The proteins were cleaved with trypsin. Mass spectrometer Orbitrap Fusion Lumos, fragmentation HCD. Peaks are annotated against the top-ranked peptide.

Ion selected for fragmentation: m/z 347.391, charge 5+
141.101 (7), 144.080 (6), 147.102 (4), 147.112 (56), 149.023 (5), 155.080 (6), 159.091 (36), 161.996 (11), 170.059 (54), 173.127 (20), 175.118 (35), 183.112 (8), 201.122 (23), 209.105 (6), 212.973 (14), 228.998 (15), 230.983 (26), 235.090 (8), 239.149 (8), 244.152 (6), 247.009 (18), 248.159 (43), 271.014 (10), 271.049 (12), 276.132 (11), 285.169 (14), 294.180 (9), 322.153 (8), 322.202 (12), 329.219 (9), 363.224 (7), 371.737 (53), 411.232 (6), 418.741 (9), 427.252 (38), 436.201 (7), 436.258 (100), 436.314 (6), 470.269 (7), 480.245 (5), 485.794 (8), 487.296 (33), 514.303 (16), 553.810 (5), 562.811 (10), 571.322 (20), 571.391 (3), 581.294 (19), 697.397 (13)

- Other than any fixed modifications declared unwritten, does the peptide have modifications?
  Yes. The peptide carries the following: a diglycine remnant of ubiquitin on K3.

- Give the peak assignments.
  159.091 is imm W, 175.118 is y1, 244.152 is y4^2, 248.159 is y6^3, 322.153 is a2, 322.202 is y5^2, 363.224 is y6-NH3^2, 371.737 is y6^2, 427.252 is y7-H2O^2, 436.258 is y7^2, 470.269 is y4-NH3, 485.794 is y8^2, 487.296 is y4, 514.303 is y9^2, 562.811 is y10-NH3^2, 571.322 is y10^2

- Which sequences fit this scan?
  WYK[+114.0429]NGVEVRPSKR, 0.99

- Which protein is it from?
  Myosin-binding protein C, fast-type (Mybpc2, Q5XKE0), residues 466 to 478.

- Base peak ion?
  The peak at m/z 436.258 is y7^2: the last 7 residues (EVRPSKR), charge 2+.

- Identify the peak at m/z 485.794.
  m/z 485.794 is due to y8^2, that is, the last 8 residues (VEVRPSKR), charge 2+.

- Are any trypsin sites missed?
  Missed cleavage count: 1; located after K12.